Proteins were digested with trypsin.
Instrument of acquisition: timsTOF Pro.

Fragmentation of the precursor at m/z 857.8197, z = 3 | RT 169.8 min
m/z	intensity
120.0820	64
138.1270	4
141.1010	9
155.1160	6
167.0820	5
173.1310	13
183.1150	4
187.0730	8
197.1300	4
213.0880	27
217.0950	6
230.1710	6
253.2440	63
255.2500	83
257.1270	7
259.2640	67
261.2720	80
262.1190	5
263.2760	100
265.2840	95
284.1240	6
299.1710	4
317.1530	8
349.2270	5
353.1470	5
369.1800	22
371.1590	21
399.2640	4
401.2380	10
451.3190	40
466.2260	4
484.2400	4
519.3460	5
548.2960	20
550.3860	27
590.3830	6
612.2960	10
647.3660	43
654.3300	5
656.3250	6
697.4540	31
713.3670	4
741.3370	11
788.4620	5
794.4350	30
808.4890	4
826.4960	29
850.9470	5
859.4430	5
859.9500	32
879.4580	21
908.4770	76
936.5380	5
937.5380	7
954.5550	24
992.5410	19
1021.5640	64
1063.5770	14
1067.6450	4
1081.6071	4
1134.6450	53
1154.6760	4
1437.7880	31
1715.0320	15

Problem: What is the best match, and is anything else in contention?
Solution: [+304.2071]-QDVFNLLPDASLQEFVK[+304.2071]
Confidence: 0.99
Next best: -

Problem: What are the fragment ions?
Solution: {"y1": 451.3190, "y2": 550.3860, "y3": 697.4540, "y3^2+": 349.2270, "y4": 826.4960, "y5": 954.5550, "y6": 1067.6450, "y7": 1154.6760, "y10": 1437.7880, "b2": 548.2960, "b3": 647.3660, "b4": 794.4350, "b5": 908.4770, "b6": 1021.5640, "b7": 1134.6450, "y4-18": 808.4890, "y5-18": 936.5380, "internal-PDA": 284.1240, "internal-PDASL": 484.2400, "internal-PDASLQ": 612.2960, "imm. F": 120.0820}

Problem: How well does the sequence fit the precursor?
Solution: Referenced to the computed m/z of 857.8153, the error is +5.1 ppm.